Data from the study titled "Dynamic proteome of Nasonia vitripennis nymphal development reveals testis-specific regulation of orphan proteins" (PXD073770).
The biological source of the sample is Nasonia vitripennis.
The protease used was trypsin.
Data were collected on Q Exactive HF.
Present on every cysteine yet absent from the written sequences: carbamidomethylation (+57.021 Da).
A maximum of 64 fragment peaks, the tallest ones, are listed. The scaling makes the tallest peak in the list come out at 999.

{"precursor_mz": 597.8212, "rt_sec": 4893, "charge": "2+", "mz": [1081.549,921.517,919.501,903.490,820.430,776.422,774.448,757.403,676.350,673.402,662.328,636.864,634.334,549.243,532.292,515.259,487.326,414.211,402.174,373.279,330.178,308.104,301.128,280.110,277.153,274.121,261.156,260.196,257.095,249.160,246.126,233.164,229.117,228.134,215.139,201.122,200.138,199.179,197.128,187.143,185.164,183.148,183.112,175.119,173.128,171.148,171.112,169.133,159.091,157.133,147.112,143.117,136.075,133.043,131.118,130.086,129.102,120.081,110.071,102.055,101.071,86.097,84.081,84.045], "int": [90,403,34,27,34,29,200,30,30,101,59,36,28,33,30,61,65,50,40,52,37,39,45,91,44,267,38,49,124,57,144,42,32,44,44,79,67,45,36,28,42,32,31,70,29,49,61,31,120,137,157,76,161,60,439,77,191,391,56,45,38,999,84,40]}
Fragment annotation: 147.112 y1, 260.196 y2, 373.279 y3, 487.326 y4, 673.402 y5, 774.448 y6, 921.517 y7, 1081.549 y8, 274.121 b2, 129.102 y1-H2O, 130.086 y1-NH3, 246.126 a2, 200.138 NL-CO internal, 228.134 NL internal, 280.110 CF-CO internal, 301.128 WN internal, 308.104 CF internal, 402.174 TWN internal, 414.211 WNL internal, 515.259 TWNL internal, 549.243 FTWN internal, 84.081 imm K-NH3, 86.097 imm L/I, 120.081 imm F, 133.043 imm C(cam), 159.091 imm W
Peptide call: LCFTWNLIK
Certainty: almost certain, 99%
Close rivals: none close
Modifications: only the fixed ones
Calculated monoisotopic mass: 1193.6267 Da
Precursor mass error: +1.0 ppm
Share of listed intensity explained: 63%
Bond coverage: 8 of 8
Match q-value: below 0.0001
From protein: Dynein axonemal assembly factor 1 homolog (100117790, A0A7M7H1I1)
Protein positions: 62-70
Species: Nasonia vitripennis